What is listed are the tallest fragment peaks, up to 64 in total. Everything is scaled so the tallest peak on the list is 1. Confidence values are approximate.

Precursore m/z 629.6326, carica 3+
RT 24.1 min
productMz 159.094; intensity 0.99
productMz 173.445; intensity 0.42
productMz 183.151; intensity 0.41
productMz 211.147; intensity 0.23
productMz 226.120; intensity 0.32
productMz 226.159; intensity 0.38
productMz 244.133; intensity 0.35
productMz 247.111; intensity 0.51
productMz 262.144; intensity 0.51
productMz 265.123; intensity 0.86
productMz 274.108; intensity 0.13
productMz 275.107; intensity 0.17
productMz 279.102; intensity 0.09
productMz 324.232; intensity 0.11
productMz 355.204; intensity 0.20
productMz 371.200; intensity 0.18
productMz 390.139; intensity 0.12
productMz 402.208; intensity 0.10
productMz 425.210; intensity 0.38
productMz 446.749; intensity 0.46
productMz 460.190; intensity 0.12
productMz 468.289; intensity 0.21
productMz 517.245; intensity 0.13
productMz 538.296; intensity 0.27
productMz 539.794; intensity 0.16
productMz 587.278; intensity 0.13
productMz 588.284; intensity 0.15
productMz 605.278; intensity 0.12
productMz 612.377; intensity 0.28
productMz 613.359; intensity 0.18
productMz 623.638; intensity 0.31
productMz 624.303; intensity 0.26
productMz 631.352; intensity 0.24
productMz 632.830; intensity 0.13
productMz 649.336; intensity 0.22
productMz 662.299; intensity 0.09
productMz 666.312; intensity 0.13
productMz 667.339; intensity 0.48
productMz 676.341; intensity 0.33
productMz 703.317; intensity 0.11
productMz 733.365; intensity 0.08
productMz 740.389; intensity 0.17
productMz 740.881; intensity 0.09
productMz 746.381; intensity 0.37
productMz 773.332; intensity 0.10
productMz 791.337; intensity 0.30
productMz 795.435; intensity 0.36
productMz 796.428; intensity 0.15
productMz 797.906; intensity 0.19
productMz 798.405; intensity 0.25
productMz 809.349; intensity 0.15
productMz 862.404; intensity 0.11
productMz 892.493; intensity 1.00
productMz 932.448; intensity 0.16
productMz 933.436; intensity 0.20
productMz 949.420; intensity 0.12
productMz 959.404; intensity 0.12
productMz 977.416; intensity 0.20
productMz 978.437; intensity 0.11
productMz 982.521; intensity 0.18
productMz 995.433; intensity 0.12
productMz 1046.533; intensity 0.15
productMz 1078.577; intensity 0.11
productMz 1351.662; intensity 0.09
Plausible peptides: {"EYDKSGEWPKEIYDK": "99%"}
Modified residues: none
Calculated monoisotopic mass: 1885.8734 Da
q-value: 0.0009
Protein match: Acyl-CoA dehydrogenase, C-terminal domain protein (acdA, D5REL3)
Location: 30-44
Protein's organism: Fusobacterium nucleatum
Observed mass: 1885.876 Da
Assigned peaks: 159.094 W immonium, 226.159 int. PK, 244.133 y_2-18, 262.144 y_2, 265.123 a_2, 274.108 int. SGE, 275.107 b_2-18, 279.102 int. YD, 355.204 int. PKE, 390.139 b_3-18, 402.208 int. KSGE, 425.210 y_3, 446.749 y_7^2, 460.190 int. SGEW, 468.289 int. PKEI, 538.296 y_4, 539.794 y_8^2, 623.638 precursor-18^3, 631.352 int. PKEIY, 632.830 y_10^2, 666.312 b_11-18^2, 667.339 y_5, 676.341 y_11^2, 740.389 y_12^2, 746.381 int. PKEIYD, 791.337 b_7-18, 795.435 y_6, 797.906 y_13^2, 798.405 y_13^2 M+1, 809.349 b_7, 892.493 y_7, 977.416 b_8-18, 995.433 b_8, 1078.577 y_8, 1351.662 y_11

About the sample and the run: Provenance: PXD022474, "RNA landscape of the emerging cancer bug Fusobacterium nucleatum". This one is from Fusobacterium nucleatum subsp. nucleatum ATCC 23726. Sample conditions: strain: ATCC 23726. The proteins had been digested by trypsin. Fragmentation by HCD; spectra measured on Orbitrap Fusion.